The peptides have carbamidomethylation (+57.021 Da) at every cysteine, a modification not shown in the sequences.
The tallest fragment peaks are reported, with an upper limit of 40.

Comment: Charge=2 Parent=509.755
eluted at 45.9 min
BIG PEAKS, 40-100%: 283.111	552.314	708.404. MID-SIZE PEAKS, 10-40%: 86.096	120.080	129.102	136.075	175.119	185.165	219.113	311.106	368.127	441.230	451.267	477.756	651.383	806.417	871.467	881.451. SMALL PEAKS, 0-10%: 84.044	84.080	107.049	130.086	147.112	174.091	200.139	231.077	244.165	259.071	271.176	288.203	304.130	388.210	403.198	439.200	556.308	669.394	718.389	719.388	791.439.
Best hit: M[+15.9949]YGVTYLR [confident, 99%]
Mods: oxidation on M1 | Theoretical neutral mass: 1017.4954 Da | Matched intensity: 63% | Bond coverage: 7 of 7 | Order not fixed by the main ion series: none
Identified fragments:
86.096 imm. L/I
136.075 imm. Y
175.119 y_1
271.176 y_2-NH3
283.111 a_2
288.203 y_2
304.130 b_3-CH4SO
311.106 b_2
368.127 b_3
403.198 b_4-CH4SO
451.267 y_3
477.756 p-CH4SO^2
552.314 y_4
651.383 y_5
708.404 y_6
871.467 y_7

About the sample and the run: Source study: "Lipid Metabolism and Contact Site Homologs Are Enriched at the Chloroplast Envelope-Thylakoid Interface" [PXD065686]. Sample species: Lathyrus oleraceus. Experimental condition: material: chloroplast membrane fraction; extract: sucrose gradient membrane fraction, in-gel tryptic digest. Protease used: trypsin. The instrument in this experiment was Orbitrap Eclipse.